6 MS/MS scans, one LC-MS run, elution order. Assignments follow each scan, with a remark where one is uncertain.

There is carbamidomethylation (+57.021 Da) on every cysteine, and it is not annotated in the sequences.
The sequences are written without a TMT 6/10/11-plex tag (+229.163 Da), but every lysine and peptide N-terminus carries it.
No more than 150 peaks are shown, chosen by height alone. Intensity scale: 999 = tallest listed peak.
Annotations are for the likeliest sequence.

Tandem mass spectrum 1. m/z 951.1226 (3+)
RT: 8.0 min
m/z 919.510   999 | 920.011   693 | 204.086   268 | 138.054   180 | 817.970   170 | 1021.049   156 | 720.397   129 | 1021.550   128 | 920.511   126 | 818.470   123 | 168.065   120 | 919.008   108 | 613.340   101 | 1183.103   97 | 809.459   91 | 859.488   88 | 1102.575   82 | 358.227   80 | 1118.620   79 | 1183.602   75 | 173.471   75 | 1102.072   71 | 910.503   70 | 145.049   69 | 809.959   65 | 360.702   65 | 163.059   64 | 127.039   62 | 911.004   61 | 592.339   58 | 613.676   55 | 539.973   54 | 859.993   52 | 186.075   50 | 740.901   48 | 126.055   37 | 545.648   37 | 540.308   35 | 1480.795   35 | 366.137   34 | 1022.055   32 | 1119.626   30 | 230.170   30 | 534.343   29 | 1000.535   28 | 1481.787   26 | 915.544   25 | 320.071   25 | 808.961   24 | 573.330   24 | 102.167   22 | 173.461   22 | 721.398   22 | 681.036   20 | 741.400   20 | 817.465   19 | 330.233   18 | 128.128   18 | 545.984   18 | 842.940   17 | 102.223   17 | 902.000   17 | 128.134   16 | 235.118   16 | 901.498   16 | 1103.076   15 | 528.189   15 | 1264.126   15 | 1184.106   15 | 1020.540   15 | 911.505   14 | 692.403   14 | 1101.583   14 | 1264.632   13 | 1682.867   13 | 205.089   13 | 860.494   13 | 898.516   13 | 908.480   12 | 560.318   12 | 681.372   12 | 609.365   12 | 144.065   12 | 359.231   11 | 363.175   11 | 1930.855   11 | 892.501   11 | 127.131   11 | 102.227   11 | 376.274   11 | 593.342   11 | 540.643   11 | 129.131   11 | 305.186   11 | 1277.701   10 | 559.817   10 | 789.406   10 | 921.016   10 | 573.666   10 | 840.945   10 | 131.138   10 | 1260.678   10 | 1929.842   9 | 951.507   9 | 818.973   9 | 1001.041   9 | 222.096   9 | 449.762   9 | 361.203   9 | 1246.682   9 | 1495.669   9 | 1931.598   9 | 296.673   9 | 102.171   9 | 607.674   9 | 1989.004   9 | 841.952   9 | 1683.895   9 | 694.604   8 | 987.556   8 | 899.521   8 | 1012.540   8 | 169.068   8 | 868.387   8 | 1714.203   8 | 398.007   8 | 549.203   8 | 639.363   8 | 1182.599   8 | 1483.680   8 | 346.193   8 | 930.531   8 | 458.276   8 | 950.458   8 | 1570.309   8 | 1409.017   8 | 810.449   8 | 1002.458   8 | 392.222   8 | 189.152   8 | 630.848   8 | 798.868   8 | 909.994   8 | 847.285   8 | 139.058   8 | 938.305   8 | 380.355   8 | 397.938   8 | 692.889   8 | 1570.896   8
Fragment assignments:
* 376.274 = y1 +K
* 534.343 = y3 +GT
* 915.544 = y7
* 1277.701 = y10 +PHQ
* 358.227 = b1 +Q
* 592.339 = b3 +PH
* 720.397 = b4 +Q
* 360.702 = b4++
* 898.516 = y7-NH3
* 330.233 = a1
* 692.403 = a4
* 138.054 = HexNAc fragment oxonium
* 144.065 = HexNAc fragment oxonium
* 168.065 = HexNAc-2H2O oxonium
* 186.075 = HexNAc-H2O oxonium
* 204.086 = HexNAc oxonium
* 366.137 = HexHexNAc oxonium
* 528.189 = Hex2HexNAc oxonium
* 545.648 = Y0+++
* 613.340 = Y1+++
* 681.036 = Y2+++
* 817.970 = Y0++
* 919.510 = Y1++
* 1021.049 = Y2++
* 1102.072 = Y3++
* 1183.103 = Y4++
* 1264.126 = Y5++
* 235.118 = internal PH
* 363.175 = internal PHQ
* 230.170 = intact tag
* 127.131 = reporter
* 128.128 = reporter
* 128.134 = reporter
* 129.131 = reporter
* 131.138 = reporter
* 139.058 = HexNAc fragment oxonium isotope
* 169.068 = HexNAc-2H2O oxonium isotope
* 205.089 = HexNAc oxonium isotope
* 359.231 = b1 isotope
* 361.203 = b4++ isotope
* 545.984 = Y0+++ isotope
* 593.342 = b3 isotope
* 613.676 = Y1+++ isotope
* 681.372 = Y2+++ isotope
* 721.398 = b4 isotope
* 818.470 = Y0++ isotope
* 818.973 = Y0++ 2nd isotope
* 899.521 = y7-NH3 isotope
* 920.011 = Y1++ isotope
* 920.511 = Y1++ 2nd isotope
* 921.016 = Y1++ 3rd isotope
* 1021.550 = Y2++ isotope
* 1022.055 = Y2++ 2nd isotope
* 1102.575 = Y3++ isotope
* 1103.076 = Y3++ 2nd isotope
* 1183.602 = Y4++ isotope
* 1184.106 = Y4++ 2nd isotope
* 1264.632 = Y5++ isotope
Best match: QPHQPLGN(HexNAc2Hex5)GTK (high, 90%)
PTMs: an N-glycan of composition HexNAc2Hex5 on N8 | Formula: C112[13C]8H197N21[15N]2O55 | Error: -2.6 ppm | Protein's organism: Chaetomium thermophilum | Neutral mass: 2850.346 Da

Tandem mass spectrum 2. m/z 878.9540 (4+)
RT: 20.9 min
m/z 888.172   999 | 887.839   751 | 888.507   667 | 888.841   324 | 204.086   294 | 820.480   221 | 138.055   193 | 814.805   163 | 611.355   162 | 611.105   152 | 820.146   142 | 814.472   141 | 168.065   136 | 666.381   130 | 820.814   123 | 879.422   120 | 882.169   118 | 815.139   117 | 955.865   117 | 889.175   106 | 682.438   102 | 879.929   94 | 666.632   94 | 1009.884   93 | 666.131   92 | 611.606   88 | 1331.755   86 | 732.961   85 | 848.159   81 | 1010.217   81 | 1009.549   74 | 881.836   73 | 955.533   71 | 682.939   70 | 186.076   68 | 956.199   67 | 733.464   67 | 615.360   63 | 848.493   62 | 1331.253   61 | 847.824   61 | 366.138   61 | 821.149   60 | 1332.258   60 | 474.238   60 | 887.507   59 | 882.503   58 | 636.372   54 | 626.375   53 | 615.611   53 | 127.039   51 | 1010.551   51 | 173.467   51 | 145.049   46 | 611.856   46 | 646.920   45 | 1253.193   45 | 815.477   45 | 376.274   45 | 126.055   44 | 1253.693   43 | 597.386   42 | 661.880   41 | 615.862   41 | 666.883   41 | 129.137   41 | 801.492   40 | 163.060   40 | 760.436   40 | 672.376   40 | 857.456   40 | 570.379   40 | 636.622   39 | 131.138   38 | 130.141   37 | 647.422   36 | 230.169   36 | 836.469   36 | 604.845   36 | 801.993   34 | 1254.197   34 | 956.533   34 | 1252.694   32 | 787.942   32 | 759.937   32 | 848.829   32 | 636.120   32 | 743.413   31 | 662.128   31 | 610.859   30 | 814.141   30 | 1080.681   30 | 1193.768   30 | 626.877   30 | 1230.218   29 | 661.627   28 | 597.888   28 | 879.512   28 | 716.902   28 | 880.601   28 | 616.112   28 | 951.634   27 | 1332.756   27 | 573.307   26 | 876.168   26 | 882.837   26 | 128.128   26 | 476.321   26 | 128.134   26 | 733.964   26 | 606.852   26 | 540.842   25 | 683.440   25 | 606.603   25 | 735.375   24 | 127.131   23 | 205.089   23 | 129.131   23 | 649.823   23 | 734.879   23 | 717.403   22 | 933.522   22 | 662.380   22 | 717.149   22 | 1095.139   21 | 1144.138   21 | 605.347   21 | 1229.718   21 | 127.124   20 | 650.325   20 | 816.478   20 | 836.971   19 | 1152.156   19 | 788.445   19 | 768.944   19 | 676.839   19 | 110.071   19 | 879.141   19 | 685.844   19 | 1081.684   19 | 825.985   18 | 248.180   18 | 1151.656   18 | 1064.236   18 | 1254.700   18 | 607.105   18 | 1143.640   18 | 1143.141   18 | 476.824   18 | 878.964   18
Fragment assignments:
* 376.274 = y1 +K
* 880.601 = y3 +FK
* 951.634 = y4 +A
* 476.321 = y4++
* 1080.681 = y5 +E
* 540.842 = y5++
* 1193.768 = y6 +I
* 597.386 = y6++
* 646.920 = y7++ +V
* 682.438 = y8++ +A
* 732.961 = y9++ +T
* 801.492 = y10++ +H
* 474.238 = b2 +ED
* 573.307 = b3 +V
* 672.376 = b4 +V
* 743.413 = b5 +A
* 857.456 = b6 +N
* 138.055 = HexNAc fragment oxonium
* 168.065 = HexNAc-2H2O oxonium
* 186.076 = HexNAc-H2O oxonium
* 204.086 = HexNAc oxonium
* 366.138 = HexHexNAc oxonium
* 615.360 = Y0++++
* 666.131 = Y1++++
* 716.902 = Y2++++
* 820.146 = Y0+++
* 887.839 = Y1+++
* 955.533 = Y2+++
* 1009.549 = Y3+++
* 1229.718 = Y0++
* 1331.253 = Y1++
* 110.071 = imm. H
* 230.169 = intact tag
* 127.124 = reporter
* 127.131 = reporter
* 128.128 = reporter
* 128.134 = reporter
* 129.131 = reporter
* 129.137 = reporter
* 130.141 = reporter
* 131.138 = reporter
* 205.089 = HexNAc oxonium isotope
* 476.824 = y4++ isotope
* 597.888 = y6++ isotope
* 615.611 = Y0++++ isotope
* 615.862 = Y0++++ 2nd isotope
* 616.112 = Y0++++ 3rd isotope
* 647.422 = y7++ isotope
* 666.381 = Y1++++ isotope
* 666.632 = Y1++++ 2nd isotope
* 666.883 = Y1++++ 3rd isotope
* 682.939 = y8++ isotope
* 683.440 = y8++ 2nd isotope
* 717.149 = Y2++++ isotope
* 717.403 = Y2++++ 2nd isotope
* 733.464 = y9++ isotope
* 733.964 = y9++ 2nd isotope
* 801.993 = y10++ isotope
* 820.480 = Y0+++ isotope
* 820.814 = Y0+++ 2nd isotope
* 821.149 = Y0+++ 3rd isotope
* 888.172 = Y1+++ isotope
* 888.507 = Y1+++ 2nd isotope
* 888.841 = Y1+++ 3rd isotope
* 955.865 = Y2+++ isotope
* 956.199 = Y2+++ 2nd isotope
* 956.533 = Y2+++ 3rd isotope
* 1009.884 = Y3+++ isotope
* 1010.217 = Y3+++ 2nd isotope
* 1010.551 = Y3+++ 3rd isotope
* 1081.684 = y5 isotope
* 1230.218 = Y0++ isotope
* 1331.755 = Y1++ isotope
* 1332.258 = Y1++ 2nd isotope
* 1332.756 = Y1++ 3rd isotope
Best match: EDVVAN(HexNAc2Hex4)HTAVIEAFKK (high, 90%)
PTMs: an N-glycan of composition HexNAc2Hex4 on N6 | Formula: C143[13C]12H253N26[15N]3O61 | Error: -0.9 ppm | Protein's organism: Chaetomium thermophilum | Neutral mass: 3511.787 Da

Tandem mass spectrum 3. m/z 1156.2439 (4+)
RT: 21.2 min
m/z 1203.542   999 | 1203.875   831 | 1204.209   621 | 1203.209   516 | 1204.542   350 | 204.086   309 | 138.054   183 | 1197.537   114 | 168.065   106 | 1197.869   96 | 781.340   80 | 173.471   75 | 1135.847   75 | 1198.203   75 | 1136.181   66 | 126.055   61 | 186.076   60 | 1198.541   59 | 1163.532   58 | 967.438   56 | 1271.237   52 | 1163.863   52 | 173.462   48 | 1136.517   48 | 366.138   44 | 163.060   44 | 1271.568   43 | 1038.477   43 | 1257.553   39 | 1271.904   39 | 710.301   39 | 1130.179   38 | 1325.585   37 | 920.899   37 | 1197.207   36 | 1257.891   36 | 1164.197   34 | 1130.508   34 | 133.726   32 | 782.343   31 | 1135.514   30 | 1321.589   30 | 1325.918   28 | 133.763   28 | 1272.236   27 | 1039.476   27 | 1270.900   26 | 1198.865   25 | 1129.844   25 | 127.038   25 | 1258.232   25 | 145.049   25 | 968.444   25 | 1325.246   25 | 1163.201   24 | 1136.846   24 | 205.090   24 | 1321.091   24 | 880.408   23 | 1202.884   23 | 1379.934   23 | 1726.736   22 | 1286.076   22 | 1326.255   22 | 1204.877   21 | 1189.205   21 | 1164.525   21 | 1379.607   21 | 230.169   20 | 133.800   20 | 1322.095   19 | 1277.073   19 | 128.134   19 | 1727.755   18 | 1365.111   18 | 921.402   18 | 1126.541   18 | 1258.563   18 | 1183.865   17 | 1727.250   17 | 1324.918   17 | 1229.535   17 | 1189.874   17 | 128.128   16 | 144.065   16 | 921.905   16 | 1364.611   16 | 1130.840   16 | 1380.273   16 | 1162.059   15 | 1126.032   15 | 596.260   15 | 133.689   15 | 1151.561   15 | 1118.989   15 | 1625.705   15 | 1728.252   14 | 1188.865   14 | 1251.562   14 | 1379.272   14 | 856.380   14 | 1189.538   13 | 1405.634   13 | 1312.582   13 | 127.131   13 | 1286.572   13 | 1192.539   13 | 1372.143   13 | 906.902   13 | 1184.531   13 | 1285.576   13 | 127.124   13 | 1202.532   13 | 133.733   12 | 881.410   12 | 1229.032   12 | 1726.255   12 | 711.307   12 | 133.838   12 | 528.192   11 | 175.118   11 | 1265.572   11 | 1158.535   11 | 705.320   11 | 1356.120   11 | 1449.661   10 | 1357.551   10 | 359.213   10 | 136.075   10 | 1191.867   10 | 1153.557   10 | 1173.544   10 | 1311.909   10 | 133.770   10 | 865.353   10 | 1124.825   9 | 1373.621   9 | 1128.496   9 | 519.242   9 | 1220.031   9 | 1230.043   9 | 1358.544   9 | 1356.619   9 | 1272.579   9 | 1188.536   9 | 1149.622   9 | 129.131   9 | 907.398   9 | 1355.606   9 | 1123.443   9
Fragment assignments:
* 175.118 = y1 +R
* 596.260 = y4 +CNF
* 710.301 = y5 +N
* 781.340 = y6 +A
* 880.408 = y7 +V
* 967.438 = y8 +S
* 1038.477 = y9 +A
* 1151.561 = y10 +L
* 359.213 = b1 +E
* 519.242 = b2 +C
* 705.320 = b3 +W
* 865.353 = b4 +C
* 1123.443 = b7 +GNS
* 1357.551 = b9 +YA
* 856.380 = b12++ +PTR
* 920.899 = b13++ +E
* 1118.989 = b17-NH3++
* 138.054 = HexNAc fragment oxonium
* 144.065 = HexNAc fragment oxonium
* 168.065 = HexNAc-2H2O oxonium
* 186.076 = HexNAc-H2O oxonium
* 204.086 = HexNAc oxonium
* 366.138 = HexHexNAc oxonium
* 528.192 = Hex2HexNAc oxonium
* 1135.514 = Y0+++
* 1203.209 = Y1+++
* 1270.900 = Y2+++
* 1324.918 = Y3+++
* 136.075 = imm. Y
* 230.169 = intact tag
* 127.124 = reporter
* 127.131 = reporter
* 128.128 = reporter
* 128.134 = reporter
* 129.131 = reporter
* 205.090 = HexNAc oxonium isotope
* 711.307 = y5 isotope
* 782.343 = y6 isotope
* 881.410 = y7 isotope
* 921.402 = b13++ isotope
* 921.905 = b13++ 2nd isotope
* 968.444 = y8 isotope
* 1039.476 = y9 isotope
* 1135.847 = Y0+++ isotope
* 1136.181 = Y0+++ 2nd isotope
* 1136.517 = Y0+++ 3rd isotope
* 1203.542 = Y1+++ isotope
* 1203.875 = Y1+++ 2nd isotope
* 1204.209 = Y1+++ 3rd isotope
* 1271.237 = Y2+++ isotope
* 1271.568 = Y2+++ 2nd isotope
* 1271.904 = Y2+++ 3rd isotope
* 1325.246 = Y3+++ isotope
* 1325.585 = Y3+++ 2nd isotope
* 1325.918 = Y3+++ 3rd isotope
* 1358.544 = b9 isotope
Best match: ECWCGNSYAPTREPN(HexNAc2Hex5)TTLASVANCNFR via the M+1 peak (high, 90%)
PTMs: an N-glycan of composition HexNAc2Hex5 on N15 | Formula: C186[13C]4H295N44[15N]O82S3 | Protein's organism: Chaetomium thermophilum | Neutral mass: 4620.946 Da (M+1 peak)

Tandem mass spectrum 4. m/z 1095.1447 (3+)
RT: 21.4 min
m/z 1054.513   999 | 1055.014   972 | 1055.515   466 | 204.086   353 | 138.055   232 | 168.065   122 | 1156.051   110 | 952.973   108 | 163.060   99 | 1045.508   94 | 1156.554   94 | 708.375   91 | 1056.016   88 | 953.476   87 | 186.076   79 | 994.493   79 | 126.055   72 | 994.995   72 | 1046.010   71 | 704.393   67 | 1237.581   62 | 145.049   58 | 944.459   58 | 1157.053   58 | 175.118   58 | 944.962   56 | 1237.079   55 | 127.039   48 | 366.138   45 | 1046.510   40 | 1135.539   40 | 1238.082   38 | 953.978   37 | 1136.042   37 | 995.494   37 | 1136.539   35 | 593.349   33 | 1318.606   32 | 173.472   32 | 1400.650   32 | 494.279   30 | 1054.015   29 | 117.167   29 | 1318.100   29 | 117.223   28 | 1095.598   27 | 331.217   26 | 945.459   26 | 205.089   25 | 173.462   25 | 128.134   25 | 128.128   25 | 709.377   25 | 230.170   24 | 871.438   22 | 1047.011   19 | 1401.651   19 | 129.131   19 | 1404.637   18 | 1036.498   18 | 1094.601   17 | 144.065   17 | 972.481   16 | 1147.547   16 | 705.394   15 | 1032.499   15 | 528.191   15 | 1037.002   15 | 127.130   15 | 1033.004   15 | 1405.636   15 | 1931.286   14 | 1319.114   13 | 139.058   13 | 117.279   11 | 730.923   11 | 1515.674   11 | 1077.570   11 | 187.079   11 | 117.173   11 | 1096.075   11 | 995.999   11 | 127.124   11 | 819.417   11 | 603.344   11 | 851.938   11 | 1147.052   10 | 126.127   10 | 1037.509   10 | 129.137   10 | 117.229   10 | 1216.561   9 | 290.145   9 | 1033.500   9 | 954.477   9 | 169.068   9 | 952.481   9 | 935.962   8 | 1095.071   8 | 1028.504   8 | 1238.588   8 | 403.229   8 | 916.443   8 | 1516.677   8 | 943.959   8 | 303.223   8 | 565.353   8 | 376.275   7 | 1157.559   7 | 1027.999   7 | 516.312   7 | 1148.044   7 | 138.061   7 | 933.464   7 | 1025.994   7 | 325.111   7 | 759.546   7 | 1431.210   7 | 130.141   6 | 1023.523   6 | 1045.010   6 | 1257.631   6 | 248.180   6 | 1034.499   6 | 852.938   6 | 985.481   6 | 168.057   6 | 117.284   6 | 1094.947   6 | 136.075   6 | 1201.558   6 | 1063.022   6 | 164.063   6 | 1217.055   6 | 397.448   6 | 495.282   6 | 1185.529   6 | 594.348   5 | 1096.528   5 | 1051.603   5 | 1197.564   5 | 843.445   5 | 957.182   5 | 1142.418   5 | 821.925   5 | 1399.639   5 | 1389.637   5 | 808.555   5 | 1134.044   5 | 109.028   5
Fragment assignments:
* 175.118 = y1 +R
* 603.344 = y5
* 704.393 = y6 +T
* 819.417 = y7 +D
* 331.217 = b1 +T
* 494.279 = b2 +Y
* 593.349 = b3 +V
* 708.375 = b4 +D
* 871.438 = b5 +Y
* 972.481 = b6 +T
* 843.445 = a5
* 138.055 = HexNAc fragment oxonium
* 144.065 = HexNAc fragment oxonium
* 168.065 = HexNAc-2H2O oxonium
* 186.076 = HexNAc-H2O oxonium
* 204.086 = HexNAc oxonium
* 366.138 = HexHexNAc oxonium
* 528.191 = Hex2HexNAc oxonium
* 952.973 = Y0++
* 1054.513 = Y1++
* 1156.051 = Y2++
* 1237.079 = Y3++
* 1318.100 = Y4++
* 230.170 = intact tag
* 126.127 = reporter
* 127.124 = reporter
* 127.130 = reporter
* 128.128 = reporter
* 128.134 = reporter
* 129.131 = reporter
* 129.137 = reporter
* 130.141 = reporter
* 139.058 = HexNAc fragment oxonium isotope
* 169.068 = HexNAc-2H2O oxonium isotope
* 187.079 = HexNAc-H2O oxonium isotope
* 205.089 = HexNAc oxonium isotope
* 495.282 = b2 isotope
* 594.348 = b3 isotope
* 705.394 = y6 isotope
* 709.377 = b4 isotope
* 953.476 = Y0++ isotope
* 953.978 = Y0++ 2nd isotope
* 954.477 = Y0++ 3rd isotope
* 1055.014 = Y1++ isotope
* 1055.515 = Y1++ 2nd isotope
* 1056.016 = Y1++ 3rd isotope
* 1156.554 = Y2++ isotope
* 1157.053 = Y2++ 2nd isotope
* 1157.559 = Y2++ 3rd isotope
* 1237.581 = Y3++ isotope
* 1238.082 = Y3++ 2nd isotope
* 1238.588 = Y3++ 3rd isotope
* 1318.606 = Y4++ isotope
* 1319.114 = Y4++ 2nd isotope
Best match: TYVDYTN(HexNAc2Hex6)DTSLLDR (high, 90%)
PTMs: an N-glycan of composition HexNAc2Hex6 on N7 | Formula: C132[13C]4H216N21[15N]O70 | Error: -0.0 ppm | Protein's organism: Chaetomium thermophilum | Neutral mass: 3282.412 Da

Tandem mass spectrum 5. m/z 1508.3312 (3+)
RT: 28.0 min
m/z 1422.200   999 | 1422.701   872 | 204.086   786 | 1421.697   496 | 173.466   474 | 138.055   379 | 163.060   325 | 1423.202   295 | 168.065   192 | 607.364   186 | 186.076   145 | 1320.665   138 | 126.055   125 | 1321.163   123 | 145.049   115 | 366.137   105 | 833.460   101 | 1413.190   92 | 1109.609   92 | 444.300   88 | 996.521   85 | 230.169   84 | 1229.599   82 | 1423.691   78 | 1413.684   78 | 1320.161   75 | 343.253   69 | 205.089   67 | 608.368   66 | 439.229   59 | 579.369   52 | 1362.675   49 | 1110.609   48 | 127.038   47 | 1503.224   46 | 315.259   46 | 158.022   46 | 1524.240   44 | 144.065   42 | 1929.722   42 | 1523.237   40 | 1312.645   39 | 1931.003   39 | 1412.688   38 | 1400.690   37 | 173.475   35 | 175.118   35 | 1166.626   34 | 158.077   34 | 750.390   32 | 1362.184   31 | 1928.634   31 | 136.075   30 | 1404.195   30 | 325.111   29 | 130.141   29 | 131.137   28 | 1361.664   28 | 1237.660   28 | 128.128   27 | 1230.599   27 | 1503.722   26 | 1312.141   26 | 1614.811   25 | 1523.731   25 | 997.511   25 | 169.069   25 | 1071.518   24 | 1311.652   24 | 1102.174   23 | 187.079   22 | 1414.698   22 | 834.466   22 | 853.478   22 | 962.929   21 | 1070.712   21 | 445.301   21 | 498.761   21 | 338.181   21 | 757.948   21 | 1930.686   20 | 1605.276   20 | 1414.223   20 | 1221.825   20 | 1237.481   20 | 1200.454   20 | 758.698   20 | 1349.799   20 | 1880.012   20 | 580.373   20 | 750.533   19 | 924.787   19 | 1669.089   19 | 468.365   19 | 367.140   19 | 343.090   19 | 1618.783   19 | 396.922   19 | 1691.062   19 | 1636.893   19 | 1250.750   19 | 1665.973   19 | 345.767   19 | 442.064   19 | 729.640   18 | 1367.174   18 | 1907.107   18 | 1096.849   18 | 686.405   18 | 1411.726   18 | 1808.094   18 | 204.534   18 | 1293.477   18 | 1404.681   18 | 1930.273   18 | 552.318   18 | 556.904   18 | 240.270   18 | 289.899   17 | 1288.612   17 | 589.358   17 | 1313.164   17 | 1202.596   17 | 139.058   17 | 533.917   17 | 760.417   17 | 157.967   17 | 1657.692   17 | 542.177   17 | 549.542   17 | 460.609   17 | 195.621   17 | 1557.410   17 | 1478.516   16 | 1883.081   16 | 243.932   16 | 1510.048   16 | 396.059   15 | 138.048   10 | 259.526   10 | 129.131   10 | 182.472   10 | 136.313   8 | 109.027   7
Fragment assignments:
* 175.118 = y1 +R
* 338.181 = y2 +Y
* 439.229 = y3 +T
* 552.318 = y4 +L
* 1288.612 = y11
* 343.253 = b1 +I
* 444.300 = b2 +T
* 607.364 = b3 +Y
* 833.460 = b5 +PE
* 996.521 = b6 +Y
* 1109.609 = b7 +L
* 1166.626 = b8 +G
* 1237.660 = b9 +A
* 589.358 = b3-H2O
* 686.405 = b4-H2O
* 315.259 = a1
* 579.369 = a3
* 138.055 = HexNAc fragment oxonium
* 144.065 = HexNAc fragment oxonium
* 168.065 = HexNAc-2H2O oxonium
* 186.076 = HexNAc-H2O oxonium
* 204.086 = HexNAc oxonium
* 366.137 = HexHexNAc oxonium
* 1320.161 = Y0++
* 1421.697 = Y1++
* 1523.237 = Y2++
* 136.075 = imm. Y
* 230.169 = intact tag
* 128.128 = reporter
* 129.131 = reporter
* 130.141 = reporter
* 131.137 = reporter
* 139.058 = HexNAc fragment oxonium isotope
* 169.069 = HexNAc-2H2O oxonium isotope
* 187.079 = HexNAc-H2O oxonium isotope
* 205.089 = HexNAc oxonium isotope
* 367.140 = HexHexNAc oxonium isotope
* 445.301 = b2 isotope
* 580.373 = a3 isotope
* 608.368 = b3 isotope
* 834.466 = b5 isotope
* 1110.609 = b7 isotope
* 1320.665 = Y0++ isotope
* 1321.163 = Y0++ 2nd isotope
* 1422.200 = Y1++ isotope
* 1422.701 = Y1++ 2nd isotope
* 1423.202 = Y1++ 3rd isotope
* 1523.731 = Y2++ isotope
* 1524.240 = Y2++ 2nd isotope
Best match: ITYPEYLGANFDASTTNLTYR with an N-glycan of about 1882 Da, composition not settled, taking the precursor as the M+2 isotope peak (high, 90%)
Neutral mass: 4521.972 Da

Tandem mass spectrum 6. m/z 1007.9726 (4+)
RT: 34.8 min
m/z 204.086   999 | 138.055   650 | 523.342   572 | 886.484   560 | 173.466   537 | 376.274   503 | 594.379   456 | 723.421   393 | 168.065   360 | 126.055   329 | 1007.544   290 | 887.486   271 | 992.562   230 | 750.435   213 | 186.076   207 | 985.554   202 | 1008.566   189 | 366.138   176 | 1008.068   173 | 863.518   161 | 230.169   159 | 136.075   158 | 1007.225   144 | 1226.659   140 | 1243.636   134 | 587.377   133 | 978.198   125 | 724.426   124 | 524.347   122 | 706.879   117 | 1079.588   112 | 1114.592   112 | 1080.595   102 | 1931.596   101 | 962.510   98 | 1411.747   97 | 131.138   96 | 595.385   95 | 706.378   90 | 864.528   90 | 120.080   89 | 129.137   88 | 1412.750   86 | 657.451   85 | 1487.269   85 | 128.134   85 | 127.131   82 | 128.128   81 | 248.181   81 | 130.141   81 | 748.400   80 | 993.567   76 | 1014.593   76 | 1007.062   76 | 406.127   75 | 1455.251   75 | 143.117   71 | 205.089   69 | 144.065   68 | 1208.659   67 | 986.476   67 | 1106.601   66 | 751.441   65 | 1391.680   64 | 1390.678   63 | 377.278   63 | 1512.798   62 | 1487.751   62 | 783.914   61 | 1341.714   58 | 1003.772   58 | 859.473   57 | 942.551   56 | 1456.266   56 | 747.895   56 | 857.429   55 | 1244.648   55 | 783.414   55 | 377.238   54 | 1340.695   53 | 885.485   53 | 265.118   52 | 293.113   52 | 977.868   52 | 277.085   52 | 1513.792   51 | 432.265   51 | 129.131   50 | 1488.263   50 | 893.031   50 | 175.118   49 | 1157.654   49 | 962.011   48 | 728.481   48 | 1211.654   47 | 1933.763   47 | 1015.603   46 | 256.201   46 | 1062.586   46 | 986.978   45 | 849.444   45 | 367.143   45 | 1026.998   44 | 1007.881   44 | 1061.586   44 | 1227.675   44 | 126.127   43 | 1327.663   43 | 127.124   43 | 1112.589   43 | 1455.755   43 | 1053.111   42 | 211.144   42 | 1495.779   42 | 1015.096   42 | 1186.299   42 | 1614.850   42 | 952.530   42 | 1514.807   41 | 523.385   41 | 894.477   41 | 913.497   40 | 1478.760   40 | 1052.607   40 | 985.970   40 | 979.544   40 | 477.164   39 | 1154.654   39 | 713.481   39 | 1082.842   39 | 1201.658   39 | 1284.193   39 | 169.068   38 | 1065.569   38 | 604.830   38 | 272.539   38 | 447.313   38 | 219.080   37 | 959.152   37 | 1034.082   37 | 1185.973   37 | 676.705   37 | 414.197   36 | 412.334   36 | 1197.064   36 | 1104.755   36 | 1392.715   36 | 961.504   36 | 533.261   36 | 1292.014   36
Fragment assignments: no ion series assigned
Best match: not identified
Neutral mass: 4027.861 Da

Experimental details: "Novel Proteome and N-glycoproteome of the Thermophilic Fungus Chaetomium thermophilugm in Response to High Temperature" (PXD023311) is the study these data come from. The analysed material came from Thermochaetoides thermophila. Sample conditions: strain: CGMCC 3.17990; material: mycelium; medium: CCM medium; time: 3 days growth; temperature: 30, 50 and 55 °C mixed in one TMT set; fraction: 8. The enzyme used for digestion was trypsin. The instrument was Q Exactive Plus, and the fragmentation method was HCD.